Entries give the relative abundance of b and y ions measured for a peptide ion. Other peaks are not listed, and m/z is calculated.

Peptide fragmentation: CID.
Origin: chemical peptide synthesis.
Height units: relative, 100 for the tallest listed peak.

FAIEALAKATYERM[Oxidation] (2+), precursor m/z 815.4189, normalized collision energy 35
	[322.154:7] [y(2)]
	[332.197:5] [b(3)]
	[451.197:6] [y(3)]
	[457.724:2] [y(7)^2]
	[458.269:1] [b(9)^2]
	[461.239:6] [b(4)]
	[493.242:2] [y(8)^2]
	[508.792:1] [b(10)^2]
	[532.277:23] [b(5)]
	[549.784:2] [y(9)^2]
	[585.303:23] [y(10)^2]
	[590.324:1] [b(11)^2]
	[614.260:16] [y(4)]
	[645.361:19] [b(6)]
	[649.824:12] [y(11)^2]
	[706.366:18] [y(12)^2]
	[715.308:46] [y(5)]
	[716.398:32] [b(7)]
	[732.896:50] [b(13)^2]
	[741.885:22] [y(13)^2]
	[786.345:100] [y(6)]
	[844.493:5] [b(8)]
	[914.440:72] [y(7)]
	[915.530:48] [b(9)]
	[985.477:79] [y(8)]
	[1016.578:11] [b(10)]
	[1098.561:35] [y(9)]
	[1169.598:23] [y(10)]
	[1179.641:3] [b(11)]
	[1298.641:12] [y(11)]
	[1308.683:9] [b(12)]
	[1411.725:2] [y(12)]
	[1464.785:2] [b(13)]
	[1482.762:1] [y(13)]

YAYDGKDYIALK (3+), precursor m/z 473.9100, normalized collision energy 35
	[147.113:5] [y(1)]
	[166.121:1] [y(3)^2]
	[222.663:1] [y(4)^2]
	[235.108:19] [b(2)]
	[260.197:3] [y(2)]
	[304.194:1] [y(5)^2]
	[331.234:6] [y(3)]
	[398.171:3] [b(3)]
	[407.174:5] [b(7)^2]
	[425.755:3] [y(7)^2]
	[444.318:8] [y(4)]
	[454.266:55] [y(8)^2]
	[488.706:1] [b(8)^2]
	[511.779:13] [y(9)^2]
	[513.198:12] [b(4)]
	[545.248:1] [b(9)^2]
	[570.219:4] [b(5)]
	[580.767:2] [b(10)^2]
	[593.311:100] [y(10)^2]
	[607.381:2] [y(5)]
	[628.830:62] [y(11)^2]
	[637.309:18] [b(11)^2]
	[698.314:2] [b(6)]
	[722.408:5] [y(6)]
	[813.341:1] [b(7)]
	[850.503:1] [y(7)]
	[907.525:1] [y(8)]
	[976.405:1] [b(8)]
	[1022.552:1] [y(9)]
	[1089.489:1] [b(9)]
	[1160.526:1] [b(10)]

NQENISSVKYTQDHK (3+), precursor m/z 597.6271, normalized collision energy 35
	[200.103:1] [y(3)^2]
	[243.109:7] [b(2)]
	[264.132:1] [y(4)^2]
	[284.172:6] [y(2)]
	[314.656:1] [y(5)^2]
	[372.151:2] [b(3)]
	[396.188:1] [y(6)^2]
	[399.199:1] [y(3)]
	[460.235:2] [y(7)^2]
	[486.194:1] [b(4)]
	[500.757:1] [b(9)^2]
	[509.769:1] [y(8)^2]
	[527.257:1] [y(4)]
	[582.288:3] [b(10)^2]
	[596.801:1] [y(10)^2]
	[599.278:1] [b(5)]
	[628.305:1] [y(5)]
	[632.812:1] [b(11)^2]
	[653.344:4] [y(11)^2]
	[686.310:1] [b(6)]
	[710.365:23] [y(12)^2]
	[754.355:8] [b(13)^2]
	[773.342:1] [b(7)]
	[774.886:100] [y(13)^2]
	[791.368:3] [y(6)]
	[822.884:3] [b(14)^2]
	[838.916:3] [y(14)^2]
	[872.411:1] [b(8)]
	[919.463:1] [y(7)]
	[1000.506:1] [b(9)]
	[1018.532:1] [y(8)]
	[1105.564:1] [y(9)]
	[1163.569:1] [b(10)]
	[1192.596:1] [y(10)]
	[1264.617:1] [b(11)]
	[1392.675:1] [b(12)]

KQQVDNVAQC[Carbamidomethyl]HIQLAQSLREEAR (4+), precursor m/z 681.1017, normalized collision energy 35
	[193.113:1] [b(3)^2]
	[220.786:1] [y(5)^3]
	[246.156:28] [y(2)]
	[257.161:5] [b(2)]
	[258.480:1] [y(6)^3]
	[300.161:1] [b(5)^2]
	[330.177:1] [y(8)^3]
	[353.856:1] [y(9)^3]
	[357.182:3] [b(6)^2]
	[375.199:5] [y(3)]
	[385.219:4] [b(3)]
	[387.217:2] [y(6)^2]
	[391.551:1] [y(10)^3]
	[406.717:5] [b(7)^2]
	[434.237:1] [y(11)^3]
	[442.235:3] [b(8)^2]
	[474.570:3] [b(12)^3]
	[484.288:4] [b(4)]
	[494.762:3] [y(8)^2]
	[504.241:5] [y(4)]
	[506.265:2] [b(9)^2]
	[517.618:12] [y(13)^3]
	[530.281:12] [y(9)^2]
	[570.962:19] [y(14)^3]
	[578.630:2] [b(15)^3]
	[586.280:5] [b(10)^2]
	[586.823:19] [y(10)^2]
	[599.315:17] [b(5)]
	[621.316:5] [b(16)^3]
	[637.327:23] [y(16)^3]
	[650.852:79] [y(11)^2]
	[654.809:22] [b(11)^2]
	[660.342:10] [y(5)]
	[670.350:19] [y(17)^3]
	[707.394:58] [y(12)^2]
	[708.364:73] [y(18)^3]
	[711.351:14] [b(12)^2]
	[713.358:15] [b(6)]
	[740.055:4] [b(19)^3]
	[773.426:4] [y(6)]
	[775.924:82] [y(13)^2]
	[779.729:24] [y(20)^3]
	[783.069:15] [b(20)^3]
	[812.426:15] [b(7)]
	[822.415:40] [y(21)^3]
	[826.084:90] [b(21)^3]
	[831.923:9] [b(14)^2]
	[849.763:10] [b(22)^3]
	[855.939:71] [y(14)^2]
	[860.458:61] [y(7)]
	[867.441:6] [b(15)^2]
	[883.463:11] [b(8)]
	[919.968:62] [y(15)^2]
	[931.471:5] [b(16)^2]
	[955.487:100] [y(16)^2]
	[974.987:1] [b(17)^2]
	[988.517:1] [y(8)]
	[1005.021:8] [y(17)^2]
	[1011.522:6] [b(9)]
	[1031.529:1] [b(18)^2]
	[1059.554:1] [y(9)]
	[1062.042:15] [y(18)^2]
	[1109.579:1] [b(19)^2]
	[1119.556:27] [y(19)^2]
	[1169.090:9] [y(20)^2]
	[1171.552:6] [b(10)]
	[1172.638:3] [y(10)]
	[1233.119:1] [y(21)^2]
	[1274.140:1] [b(22)^2]
	[1297.149:1] [y(22)^2]
	[1300.697:1] [y(11)]
	[1308.611:1] [b(11)]

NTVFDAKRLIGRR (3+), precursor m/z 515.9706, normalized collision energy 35
	[166.114:1] [y(2)^2]
	[175.119:9] [y(1)]
	[216.098:12] [b(2)]
	[251.166:1] [y(4)^2]
	[307.708:1] [y(5)^2]
	[315.166:7] [b(3)]
	[331.220:2] [y(2)]
	[385.759:6] [y(6)^2]
	[388.242:9] [y(3)]
	[388.701:9] [b(7)^2]
	[449.806:7] [y(7)^2]
	[462.235:2] [b(4)]
	[466.751:9] [b(8)^2]
	[485.325:27] [y(8)^2]
	[501.326:7] [y(4)]
	[523.293:1] [b(9)^2]
	[542.839:17] [y(9)^2]
	[577.262:4] [b(5)]
	[579.835:3] [b(10)^2]
	[608.346:34] [b(11)^2]
	[614.410:3] [y(5)]
	[616.373:100] [y(10)^2]
	[648.299:3] [b(6)]
	[665.907:74] [y(11)^2]
	[686.396:28] [b(12)^2]
	[716.431:9] [y(12)^2]
	[770.511:1] [y(6)]
	[776.394:1] [b(7)]
	[898.606:1] [y(7)]
	[932.495:1] [b(8)]
	[1045.579:1] [b(9)]
	[1084.670:1] [y(9)]
	[1158.663:1] [b(10)]
	[1215.684:1] [b(11)]
	[1231.738:1] [y(10)]

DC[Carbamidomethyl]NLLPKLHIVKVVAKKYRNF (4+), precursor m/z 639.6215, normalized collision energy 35
	[243.134:1] [y(5)^3]
	[276.065:12] [b(2)]
	[280.129:1] [y(2)]
	[285.833:1] [y(6)^3]
	[300.150:1] [y(4)^2]
	[364.198:4] [y(5)^2]
	[364.527:4] [b(9)^3]
	[375.557:1] [y(9)^3]
	[390.108:6] [b(3)]
	[402.222:1] [b(10)^3]
	[418.256:1] [y(10)^3]
	[421.215:1] [b(7)^2]
	[428.245:2] [y(6)^2]
	[435.245:1] [b(11)^3]
	[436.230:1] [y(3)]
	[451.278:1] [y(11)^3]
	[463.764:2] [y(7)^2]
	[477.943:1] [b(12)^3]
	[488.973:5] [y(12)^3]
	[503.192:12] [b(4)]
	[513.298:2] [y(8)^2]
	[534.659:7] [y(13)^3]
	[546.287:8] [b(9)^2]
	[562.832:7] [y(9)^2]
	[572.354:7] [y(14)^3]
	[599.294:16] [y(4)]
	[602.829:15] [b(10)^2]
	[610.366:6] [b(16)^3]
	[615.052:14] [y(15)^3]
	[616.276:9] [b(5)]
	[626.880:14] [y(10)^2]
	[647.403:44] [y(16)^3]
	[653.064:2] [b(17)^3]
	[676.414:19] [y(11)^2]
	[707.419:3] [b(18)^3]
	[713.329:3] [b(6)]
	[716.411:4] [b(12)^2]
	[727.389:17] [y(5)]
	[732.956:21] [y(12)^2]
	[759.452:3] [b(19)^3]
	[760.807:100] [y(19)^3]
	[765.945:5] [b(13)^2]
	[797.467:9] [b(20)^3]
	[801.486:17] [y(13)^2]
	[815.479:1] [b(14)^2]
	[841.424:3] [b(7)]
	[850.998:3] [b(15)^2]
	[855.484:4] [y(6)]
	[858.028:9] [y(14)^2]
	[915.045:3] [b(16)^2]
	[926.521:4] [y(7)]
	[954.508:1] [b(8)]
	[970.601:22] [y(16)^2]
	[1025.589:2] [y(8)]
	[1027.143:2] [y(17)^2]
	[1060.624:1] [b(18)^2]
	[1083.686:1] [y(18)^2]
	[1091.567:1] [b(9)]
	[1124.657:1] [y(9)]
	[1140.707:1] [y(19)^2]
	[1204.651:1] [b(10)]
	[1252.752:1] [y(10)]
	[1303.719:1] [b(11)]
	[1351.821:1] [y(11)]
	[1464.905:1] [y(12)]
	[1601.964:1] [y(13)]

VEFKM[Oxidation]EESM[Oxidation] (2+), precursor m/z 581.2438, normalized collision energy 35
	[166.053:4] [y(1)]
	[229.118:39] [b(2)]
	[253.085:29] [y(2)]
	[326.162:1] [b(5)^2]
	[376.187:8] [b(3)]
	[382.128:4] [y(3)]
	[390.683:1] [b(6)^2]
	[455.205:1] [b(7)^2]
	[467.188:37] [y(7)^2]
	[498.721:5] [b(8)^2]
	[504.282:6] [b(4)]
	[511.170:3] [y(4)]
	[531.710:14] [y(8)^2]
	[651.317:6] [b(5)]
	[658.206:11] [y(5)]
	[780.360:15] [b(6)]
	[786.301:23] [y(6)]
	[909.402:52] [b(7)]
	[933.369:100] [y(7)]
	[996.434:33] [b(8)]
	[1062.412:3] [y(8)]

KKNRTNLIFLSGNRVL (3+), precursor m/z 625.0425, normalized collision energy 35
	[186.124:1] [b(3)^2]
	[231.170:1] [y(2)]
	[251.161:1] [y(4)^2]
	[257.197:1] [b(2)]
	[264.174:1] [b(4)^2]
	[314.698:1] [b(5)^2]
	[323.188:1] [y(6)^2]
	[371.240:1] [b(3)]
	[371.720:1] [b(6)^2]
	[387.271:1] [y(3)]
	[428.262:8] [b(7)^2]
	[453.264:3] [y(8)^2]
	[484.804:56] [b(8)^2]
	[501.314:8] [y(4)]
	[509.806:2] [y(9)^2]
	[527.341:3] [b(4)]
	[558.336:100] [y(5)]
	[558.338:100] [b(9)^2]
	[566.348:4] [y(10)^2]
	[614.880:65] [b(10)^2]
	[628.389:1] [b(5)]
	[645.368:60] [y(6)]
	[658.396:38] [b(11)^2]
	[686.907:4] [b(12)^2]
	[742.432:1] [b(6)]
	[751.944:1] [y(13)^2]
	[758.452:34] [y(7)]
	[808.965:11] [y(14)^2]
	[821.979:4] [b(14)^2]
	[855.516:3] [b(7)]
	[871.513:14] [b(15)^2]
	[873.013:32] [y(15)^2]
	[905.520:48] [y(8)]
	[968.600:10] [b(8)]
	[1018.604:3] [y(9)]
	[1115.668:1] [b(9)]
	[1131.688:1] [y(10)]
	[1228.752:1] [b(10)]

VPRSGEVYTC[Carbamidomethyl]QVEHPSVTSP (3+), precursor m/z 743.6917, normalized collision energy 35
	[304.150:1] [y(3)]
	[363.201:1] [b(7)^2]
	[403.219:1] [y(4)]
	[427.206:1] [y(8)^2]
	[440.262:1] [b(4)]
	[444.732:1] [b(8)^2]
	[476.740:1] [y(9)^2]
	[495.256:1] [b(9)^2]
	[497.283:1] [b(5)]
	[540.770:1] [y(10)^2]
	[575.271:1] [b(10)^2]
	[587.304:3] [y(6)]
	[620.785:1] [y(11)^2]
	[626.326:1] [b(6)]
	[639.301:4] [b(11)^2]
	[671.309:4] [y(12)^2]
	[688.835:9] [b(12)^2]
	[724.362:3] [y(7)]
	[725.394:3] [b(7)]
	[753.356:3] [b(13)^2]
	[802.375:1] [y(14)^2]
	[821.886:11] [b(14)^2]
	[853.405:2] [y(8)]
	[870.412:1] [b(15)^2]
	[888.457:1] [b(8)]
	[895.407:1] [y(16)^2]
	[913.928:4] [b(16)^2]
	[938.923:1] [y(17)^2]
	[952.473:2] [y(9)]
	[963.462:32] [b(17)^2]
	[989.505:1] [b(9)]
	[1013.986:52] [b(18)^2]
	[1057.502:100] [b(19)^2]
	[1065.500:1] [y(19)^2]
	[1080.532:1] [y(10)]
	[1149.536:1] [b(10)]
	[1240.563:1] [y(11)]
	[1277.594:1] [b(11)]
	[1341.610:1] [y(12)]
	[1504.674:1] [y(13)]

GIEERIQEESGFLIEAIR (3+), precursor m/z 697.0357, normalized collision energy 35
	[288.203:14] [y(2)]
	[293.153:1] [b(5)^2]
	[300.155:1] [b(3)]
	[301.187:1] [y(5)^2]
	[357.729:2] [y(6)^2]
	[359.240:16] [y(3)]
	[413.725:1] [b(7)^2]
	[429.198:1] [b(4)]
	[431.263:3] [y(7)^2]
	[459.774:1] [y(8)^2]
	[478.246:3] [b(8)^2]
	[488.283:43] [y(4)]
	[503.290:2] [y(9)^2]
	[542.767:5] [b(9)^2]
	[585.299:4] [b(5)]
	[586.283:17] [b(10)^2]
	[601.367:76] [y(5)]
	[614.794:13] [b(11)^2]
	[632.333:4] [y(11)^2]
	[688.328:38] [b(12)^2]
	[698.383:1] [b(6)]
	[714.451:33] [y(6)]
	[744.870:100] [b(13)^2]
	[801.412:52] [b(14)^2]
	[826.442:7] [b(7)]
	[830.954:3] [y(14)^2]
	[861.519:12] [y(7)]
	[865.933:39] [b(15)^2]
	[895.476:6] [y(15)^2]
	[901.452:64] [b(16)^2]
	[918.541:13] [y(8)]
	[955.484:3] [b(8)]
	[957.994:41] [b(17)^2]
	[959.997:12] [y(16)^2]
	[1005.573:7] [y(9)]
	[1016.539:1] [y(17)^2]
	[1084.527:4] [b(9)]
	[1134.615:2] [y(10)]
	[1171.559:2] [b(10)]
	[1228.580:4] [b(11)]
	[1263.658:1] [y(11)]
	[1375.649:3] [b(12)]
	[1391.717:1] [y(12)]
	[1488.733:1] [b(13)]
	[1601.817:1] [b(14)]
	[1801.897:1] [b(16)]

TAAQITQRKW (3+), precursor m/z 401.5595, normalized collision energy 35
	[167.100:1] [y(2)^2]
	[173.092:8] [b(2)]
	[205.097:1] [y(1)]
	[244.129:1] [b(3)]
	[245.150:1] [y(3)^2]
	[309.180:1] [y(4)^2]
	[333.192:1] [y(2)]
	[359.703:1] [y(5)^2]
	[372.188:1] [b(4)]
	[416.245:1] [y(6)^2]
	[480.275:5] [y(7)^2]
	[485.272:1] [b(5)]
	[489.293:1] [y(3)]
	[499.791:1] [b(9)^2]
	[515.793:100] [y(8)^2]
	[551.312:16] [y(9)^2]
	[586.320:1] [b(6)]
	[617.352:1] [y(4)]
	[714.378:1] [b(7)]
	[718.399:1] [y(5)]
	[831.484:1] [y(6)]